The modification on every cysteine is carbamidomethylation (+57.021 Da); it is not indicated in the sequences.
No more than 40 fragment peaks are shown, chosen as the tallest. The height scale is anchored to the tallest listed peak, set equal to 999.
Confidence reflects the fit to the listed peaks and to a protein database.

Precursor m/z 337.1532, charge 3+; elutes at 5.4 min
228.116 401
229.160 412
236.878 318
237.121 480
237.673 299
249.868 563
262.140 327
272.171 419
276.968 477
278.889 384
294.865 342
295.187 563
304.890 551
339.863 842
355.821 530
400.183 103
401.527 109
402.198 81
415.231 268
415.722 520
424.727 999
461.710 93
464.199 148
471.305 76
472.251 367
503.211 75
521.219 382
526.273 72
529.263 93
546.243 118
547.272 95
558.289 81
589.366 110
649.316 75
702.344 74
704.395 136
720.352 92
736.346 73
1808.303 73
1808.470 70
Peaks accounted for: y2 +DK at 262.140; y4 +SD at 464.199; y5 +G at 521.219; y9++ at 461.710; y5-H2O at 503.211
Leading candidate: SKDGTGSDDK (highly likely)
Modifications: none
Elemental formula: C38H64N12O20
Monoisotopic mass: 1008.4360 Da
Intensity explained: 9%
Backbone bonds with an ion: 4 of 9
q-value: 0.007
Protein: Microtubule-associated protein tau (MAPT, P10636)
Protein positions: 382-391
Observed mass: 1008.438 Da

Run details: Species of origin: Homo sapiens. Proteins were subjected to digestion with trypsin. The measurements used Orbitrap Exploris 480 as the mass spectrometer and HCD for fragmentation.